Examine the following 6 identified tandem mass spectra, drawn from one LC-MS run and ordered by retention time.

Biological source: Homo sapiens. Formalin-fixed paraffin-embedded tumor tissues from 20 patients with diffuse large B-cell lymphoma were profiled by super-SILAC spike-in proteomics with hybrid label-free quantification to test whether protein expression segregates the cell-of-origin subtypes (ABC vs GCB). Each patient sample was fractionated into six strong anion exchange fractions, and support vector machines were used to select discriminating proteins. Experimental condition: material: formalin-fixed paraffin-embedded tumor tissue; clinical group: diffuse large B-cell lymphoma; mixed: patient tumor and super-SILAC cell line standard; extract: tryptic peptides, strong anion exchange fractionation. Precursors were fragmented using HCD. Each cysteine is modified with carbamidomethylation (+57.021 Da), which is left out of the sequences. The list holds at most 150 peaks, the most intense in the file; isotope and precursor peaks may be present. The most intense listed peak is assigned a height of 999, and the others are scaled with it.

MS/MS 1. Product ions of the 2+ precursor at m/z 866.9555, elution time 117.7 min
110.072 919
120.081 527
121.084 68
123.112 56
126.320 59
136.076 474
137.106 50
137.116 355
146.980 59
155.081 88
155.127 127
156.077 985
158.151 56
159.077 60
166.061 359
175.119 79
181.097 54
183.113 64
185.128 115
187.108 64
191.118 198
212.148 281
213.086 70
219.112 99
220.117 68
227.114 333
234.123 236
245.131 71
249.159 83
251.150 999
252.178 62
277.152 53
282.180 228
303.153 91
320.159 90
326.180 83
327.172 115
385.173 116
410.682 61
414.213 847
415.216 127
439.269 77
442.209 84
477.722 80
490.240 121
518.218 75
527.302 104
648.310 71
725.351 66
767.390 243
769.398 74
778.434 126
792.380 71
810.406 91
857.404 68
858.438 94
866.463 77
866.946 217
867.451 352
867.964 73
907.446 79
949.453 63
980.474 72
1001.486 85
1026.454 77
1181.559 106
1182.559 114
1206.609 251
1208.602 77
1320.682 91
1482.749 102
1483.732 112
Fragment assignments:
156.077 → y1 +H
227.114 → y2 +A
326.180 → y3 +V
439.269 → y4 +L
778.434 → y7 +PEL
1206.609 → y11
1482.749 → y13 +YI
810.406 → y14++ +H
251.150 → b2 +IH
414.213 → b3 +Y
527.302 → b4 +I
1181.559 → b10
858.438 → prec-NH3++
110.072 → imm(H)
136.076 → imm(Y)
415.216 → b3 M+1
1182.559 → b10 M+1
Interpretation: IHYIGQNEPELLVAH, probability 99%
Chemical formula: C79H121N21O23
Protein's organism: Homo sapiens
Measured neutral mass: 1731.896 Da

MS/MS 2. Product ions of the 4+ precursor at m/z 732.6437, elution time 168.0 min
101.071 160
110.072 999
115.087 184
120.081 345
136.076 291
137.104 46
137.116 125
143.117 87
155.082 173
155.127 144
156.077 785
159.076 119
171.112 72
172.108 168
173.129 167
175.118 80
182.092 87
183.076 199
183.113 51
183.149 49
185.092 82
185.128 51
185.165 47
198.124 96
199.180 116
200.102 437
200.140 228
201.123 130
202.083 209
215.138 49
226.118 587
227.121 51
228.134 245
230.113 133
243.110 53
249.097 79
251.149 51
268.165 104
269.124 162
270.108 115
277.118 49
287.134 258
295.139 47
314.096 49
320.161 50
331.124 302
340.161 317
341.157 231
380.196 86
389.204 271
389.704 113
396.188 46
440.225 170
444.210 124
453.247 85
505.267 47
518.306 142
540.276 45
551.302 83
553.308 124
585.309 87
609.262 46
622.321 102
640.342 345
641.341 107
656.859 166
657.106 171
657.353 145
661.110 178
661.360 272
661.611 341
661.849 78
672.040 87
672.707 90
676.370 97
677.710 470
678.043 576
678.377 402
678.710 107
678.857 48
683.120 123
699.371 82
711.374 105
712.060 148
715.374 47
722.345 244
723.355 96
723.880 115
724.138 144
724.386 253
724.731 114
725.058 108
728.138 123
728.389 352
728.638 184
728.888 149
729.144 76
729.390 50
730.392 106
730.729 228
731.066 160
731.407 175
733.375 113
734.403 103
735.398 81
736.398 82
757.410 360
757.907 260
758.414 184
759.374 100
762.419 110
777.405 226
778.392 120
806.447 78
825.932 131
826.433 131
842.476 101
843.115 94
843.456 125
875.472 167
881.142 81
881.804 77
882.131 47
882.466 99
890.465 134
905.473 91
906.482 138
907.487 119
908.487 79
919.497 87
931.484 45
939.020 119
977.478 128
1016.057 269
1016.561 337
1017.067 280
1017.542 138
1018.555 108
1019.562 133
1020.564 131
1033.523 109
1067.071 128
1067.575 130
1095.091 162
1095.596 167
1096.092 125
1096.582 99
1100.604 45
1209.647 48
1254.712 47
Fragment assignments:
156.077 → y1 +H
341.157 → y3 +GQ
440.225 → y4 +V
553.308 → y5 +L
640.342 → y6 +S
777.405 → y7 +H
389.204 → y7++
1100.604 → y10 +PLL
757.410 → y14++
505.267 → y14+++
825.932 → y15++ +H
882.466 → y16++ +L
939.020 → y17++ +L
1016.057 → y19++ +PG
677.710 → y19+++
1095.091 → y21++ +GT
730.392 → y21+++
881.142 → y25+++
661.110 → y25++++
200.102 → b2 +QA
287.134 → b3 +S
622.321 → y6-H2O
380.196 → y7-H2O++
182.092 → b2-H2O
183.076 → b2-NH3
269.124 → b3-H2O
270.108 → b3-NH3
609.262 → b6-NH3
722.345 → b7-NH3
778.392 → b8-H2O
977.478 → b10-NH3
699.371 → b14-NH3++
905.473 → b18-H2O++
1067.071 → b21-H2O++
101.071 → a1
172.108 → a2
728.138 → prec-H2O++++
728.389 → prec-NH3++++
143.117 → internal LG-CO
155.082 → internal PG
159.076 → internal AS
171.112 → internal LG
173.129 → internal SL-CO
183.113 → internal SL-H2O
185.092 → internal SP
198.124 → internal PQ-CO
200.140 → internal NL-CO
201.123 → internal SL
226.118 → internal PQ
228.134 → internal NL
230.113 → internal QT
243.110 → internal QN
251.149 → internal LH
268.165 → internal PGL
340.161 → internal PQN
453.247 → internal PQNL
518.306 → internal PGLLH
110.072 → imm(H)
227.121 → internal PQ M+1
389.704 → y7++ M+1
641.341 → y6 M+1
661.360 → y25++++ M+1
661.611 → y25++++ M+2
678.043 → y19+++ M+1
678.377 → y19+++ M+2
678.710 → y19+++ M+3
723.355 → b7-NH3 M+1
728.638 → prec-NH3++++ M+1
728.888 → prec-NH3++++ M+2
729.144 → prec-NH3++++ M+3
730.729 → y21+++ M+1
731.066 → y21+++ M+2
731.407 → y21+++ M+3
757.907 → y14++ M+1
758.414 → y14++ M+2
826.433 → y15++ M+1
1016.561 → y19++ M+1
1017.067 → y19++ M+2
1067.575 → b21-H2O++ M+1
1095.596 → y21++ M+1
1096.092 → y21++ M+2
Interpretation: QASPQNLGTPGLLHPQTSPLLHSLVGQH, probability 99%
Chemical formula: C129H207N39O39
Protein's organism: Homo sapiens
Measured neutral mass: 2926.546 Da

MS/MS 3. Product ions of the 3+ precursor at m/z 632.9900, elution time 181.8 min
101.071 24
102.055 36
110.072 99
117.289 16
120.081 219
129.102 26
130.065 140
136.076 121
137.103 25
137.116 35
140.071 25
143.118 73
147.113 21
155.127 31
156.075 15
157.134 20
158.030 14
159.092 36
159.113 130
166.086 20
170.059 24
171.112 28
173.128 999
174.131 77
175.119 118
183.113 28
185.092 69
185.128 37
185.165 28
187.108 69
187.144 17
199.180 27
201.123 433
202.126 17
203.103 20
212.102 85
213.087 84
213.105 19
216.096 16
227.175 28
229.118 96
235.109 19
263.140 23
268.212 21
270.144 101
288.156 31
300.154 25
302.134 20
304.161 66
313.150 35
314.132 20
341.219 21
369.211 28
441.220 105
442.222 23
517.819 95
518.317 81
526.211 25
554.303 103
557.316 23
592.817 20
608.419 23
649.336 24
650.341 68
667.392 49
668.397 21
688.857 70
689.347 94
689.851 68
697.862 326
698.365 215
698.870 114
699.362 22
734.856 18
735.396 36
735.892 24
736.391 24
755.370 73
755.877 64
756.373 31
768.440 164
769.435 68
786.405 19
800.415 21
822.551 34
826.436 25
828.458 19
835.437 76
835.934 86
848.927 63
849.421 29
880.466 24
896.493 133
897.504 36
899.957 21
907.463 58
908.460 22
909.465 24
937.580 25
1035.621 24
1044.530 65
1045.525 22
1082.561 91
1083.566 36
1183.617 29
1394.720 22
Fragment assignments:
175.119 → y1 +R
304.161 → y2 +E
441.220 → y3 +H
554.303 → y4 +L
667.392 → y5 +L
768.440 → y6 +T
896.493 → y7 +Q
1082.561 → y8 +W
1183.617 → y9 +T
649.336 → y10++ +N
1394.720 → y11 +P
697.862 → y11++
755.370 → y12++ +D
201.123 → b2 +SL
288.156 → b3 +S
688.857 → y11-H2O++
689.347 → y11-NH3++
183.113 → b2-H2O
270.144 → b3-H2O
369.211 → b4-H2O
173.128 → a2
159.113 → internal SV-CO
185.092 → internal DP-CO
187.108 → internal SV
199.180 → internal LL-CO
212.102 → internal PN
213.087 → internal DP
216.096 → internal NT
227.175 → internal LL
302.134 → internal SVD
313.150 → internal PNT
101.071 → imm(Q)
102.055 → imm(E)
110.072 → imm(H)
159.092 → imm(W)
174.131 → a2 M+1
202.126 → b2 M+1
213.105 → internal PN M+1
442.222 → y3 M+1
668.397 → y5 M+1
689.851 → y11-NH3++ M+1
698.365 → y11++ M+1
698.870 → y11++ M+2
755.877 → y12++ M+1
756.373 → y12++ M+2
1083.566 → y8 M+1
Interpretation: SLSVDPNTWQTLLHER with an M+1 precursor, probability 90%
Chemical formula: C83H130N24O27
Protein's organism: Homo sapiens
Measured neutral mass: 1895.948 Da (M+1 peak)

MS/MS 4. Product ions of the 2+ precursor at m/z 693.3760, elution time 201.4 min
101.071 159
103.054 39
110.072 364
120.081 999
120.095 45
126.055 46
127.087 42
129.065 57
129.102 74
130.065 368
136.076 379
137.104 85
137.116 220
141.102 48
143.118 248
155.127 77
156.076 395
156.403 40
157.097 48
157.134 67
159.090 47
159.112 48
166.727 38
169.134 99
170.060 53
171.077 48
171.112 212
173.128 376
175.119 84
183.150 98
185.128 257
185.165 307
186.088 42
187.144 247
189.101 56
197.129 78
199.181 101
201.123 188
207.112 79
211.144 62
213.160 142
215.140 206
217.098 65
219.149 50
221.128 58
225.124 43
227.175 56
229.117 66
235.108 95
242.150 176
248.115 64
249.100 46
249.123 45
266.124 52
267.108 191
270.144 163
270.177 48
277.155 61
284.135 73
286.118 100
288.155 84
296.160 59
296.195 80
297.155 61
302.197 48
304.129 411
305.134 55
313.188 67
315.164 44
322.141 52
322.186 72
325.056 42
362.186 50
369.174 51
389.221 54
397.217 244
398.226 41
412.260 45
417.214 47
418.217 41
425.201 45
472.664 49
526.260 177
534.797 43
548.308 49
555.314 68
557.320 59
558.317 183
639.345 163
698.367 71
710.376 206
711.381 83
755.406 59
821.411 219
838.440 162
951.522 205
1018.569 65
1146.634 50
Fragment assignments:
156.076 → y1 +H
284.135 → y2 +Q
397.217 → y3 +I
526.260 → y4 +E
639.345 → y5 +L
710.376 → y6 +A
838.440 → y7 +Q
951.522 → y8 +L
235.108 → b2 +FS
322.141 → b3 +S
548.308 → b5 +LL
266.124 → y2-H2O
267.108 → y2-NH3
821.411 → y7-NH3
217.098 → b2-H2O
304.129 → b3-H2O
417.214 → b4-H2O
207.112 → a2
270.144 → internal SSL-H2O
288.155 → internal SSL
313.188 → internal LQA
101.071 → imm(Q)
110.072 → imm(H)
120.081 → imm(F)
305.134 → b3-H2O M+1
711.381 → y6 M+1
Interpretation: FSSLLQALEIQH, probability 99%
Chemical formula: C63H100N16O19
Protein's organism: Homo sapiens
Measured neutral mass: 1384.737 Da

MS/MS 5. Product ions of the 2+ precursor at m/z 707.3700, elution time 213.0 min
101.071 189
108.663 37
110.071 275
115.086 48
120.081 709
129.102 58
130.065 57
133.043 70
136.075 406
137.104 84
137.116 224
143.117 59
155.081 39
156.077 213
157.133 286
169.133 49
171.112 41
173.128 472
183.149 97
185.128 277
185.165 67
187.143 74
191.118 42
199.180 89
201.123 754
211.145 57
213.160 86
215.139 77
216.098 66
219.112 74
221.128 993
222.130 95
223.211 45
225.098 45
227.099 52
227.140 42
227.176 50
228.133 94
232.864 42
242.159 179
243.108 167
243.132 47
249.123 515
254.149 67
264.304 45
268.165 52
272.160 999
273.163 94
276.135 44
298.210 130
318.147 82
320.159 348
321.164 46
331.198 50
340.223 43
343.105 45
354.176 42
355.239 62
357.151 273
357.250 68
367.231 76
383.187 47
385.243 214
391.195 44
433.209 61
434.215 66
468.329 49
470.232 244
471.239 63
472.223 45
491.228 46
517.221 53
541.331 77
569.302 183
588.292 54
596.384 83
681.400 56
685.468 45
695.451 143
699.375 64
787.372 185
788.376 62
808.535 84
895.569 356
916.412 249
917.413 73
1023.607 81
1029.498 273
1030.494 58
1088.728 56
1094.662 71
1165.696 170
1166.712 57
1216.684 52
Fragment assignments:
156.077 → y1 +H
243.108 → y2 +S
357.151 → y3 +N
470.232 → y4 +L
569.302 → y5 +V
787.372 → y7 +SM
916.412 → y8 +E
1029.498 → y9 +L
201.123 → b2 +SL
272.160 → b3 +A
385.243 → b4 +I
225.098 → y2-H2O
254.149 → b3-H2O
367.231 → b4-H2O
173.128 → a2
357.250 → a4
298.210 → internal LAI
318.147 → internal SMV
110.071 → imm(H)
273.163 → b3 M+1
471.239 → y4 M+1
788.376 → y7 M+1
917.413 → y8 M+1
1030.494 → y9 M+1
Interpretation: SLAILESMVLNSH, probability 90%
Chemical formula: C61H104N16O20S
Protein's organism: Homo sapiens
Measured neutral mass: 1412.725 Da

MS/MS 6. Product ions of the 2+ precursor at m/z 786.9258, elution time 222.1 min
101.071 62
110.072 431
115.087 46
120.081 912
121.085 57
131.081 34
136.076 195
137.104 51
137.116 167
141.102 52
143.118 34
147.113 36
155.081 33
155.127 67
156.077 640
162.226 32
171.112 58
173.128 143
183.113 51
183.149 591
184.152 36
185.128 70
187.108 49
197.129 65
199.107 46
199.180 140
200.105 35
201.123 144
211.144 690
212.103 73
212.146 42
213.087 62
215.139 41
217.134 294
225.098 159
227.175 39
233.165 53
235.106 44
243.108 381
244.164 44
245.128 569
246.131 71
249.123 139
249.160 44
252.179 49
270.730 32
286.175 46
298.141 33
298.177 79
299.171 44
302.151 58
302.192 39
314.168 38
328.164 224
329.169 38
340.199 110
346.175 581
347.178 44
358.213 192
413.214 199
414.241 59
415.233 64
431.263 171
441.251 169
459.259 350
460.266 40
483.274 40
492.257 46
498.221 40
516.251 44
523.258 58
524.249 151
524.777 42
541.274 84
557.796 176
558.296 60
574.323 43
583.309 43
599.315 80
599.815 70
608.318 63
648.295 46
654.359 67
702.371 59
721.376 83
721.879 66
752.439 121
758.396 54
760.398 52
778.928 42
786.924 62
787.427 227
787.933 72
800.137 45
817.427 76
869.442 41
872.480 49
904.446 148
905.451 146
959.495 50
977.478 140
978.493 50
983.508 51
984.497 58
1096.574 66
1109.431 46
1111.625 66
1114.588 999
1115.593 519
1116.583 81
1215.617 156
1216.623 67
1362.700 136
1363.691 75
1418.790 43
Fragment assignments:
156.077 → y1 +H
243.108 → y2 +S
413.214 → y4 +GL
541.274 → y5 +Q
654.359 → y6 +I
817.427 → y7 +Y
904.446 → y8 +S
1114.588 → y10 +PL
557.796 → y10++
1215.617 → y11 +T
608.318 → y11++
1362.700 → y12 +F
211.144 → b2 +LP
358.213 → b3 +F
459.259 → b4 +T
225.098 → y2-H2O
523.258 → y5-H2O
524.249 → y5-NH3
1096.574 → y10-H2O
599.315 → y11-H2O++
721.376 → y13-H2O++
340.199 → b3-H2O
441.251 → b4-H2O
183.149 → a2
431.263 → a4
786.924 → prec++
143.118 → internal GL-CO
171.112 → internal GL
173.128 → internal LS-CO
183.113 → internal LS-H2O
199.107 → internal TP
201.123 → internal LS
217.134 → internal PF-CO
245.128 → internal PF
249.123 → internal FT
298.177 → internal PLS
299.171 → internal IQG
328.164 → internal PFT-H2O
346.175 → internal PFT
574.323 → internal PLSYI
101.071 → imm(Q)
110.072 → imm(H)
120.081 → imm(F)
136.076 → imm(Y)
121.085 → imm(F) M+1
184.152 → a2 M+1
212.146 → b2 M+1
246.131 → internal PF M+1
329.169 → internal PFT-H2O M+1
347.178 → internal PFT M+1
460.266 → b4 M+1
558.296 → y10++ M+1
599.815 → y11-H2O++ M+1
721.879 → y13-H2O++ M+1
905.451 → y8 M+1
1115.593 → y10 M+1
1216.623 → y11 M+1
Interpretation: LPFTPLSYIQGLSH, probability 99%
Chemical formula: C75H113N17O20
Protein's organism: Homo sapiens
Measured neutral mass: 1571.837 Da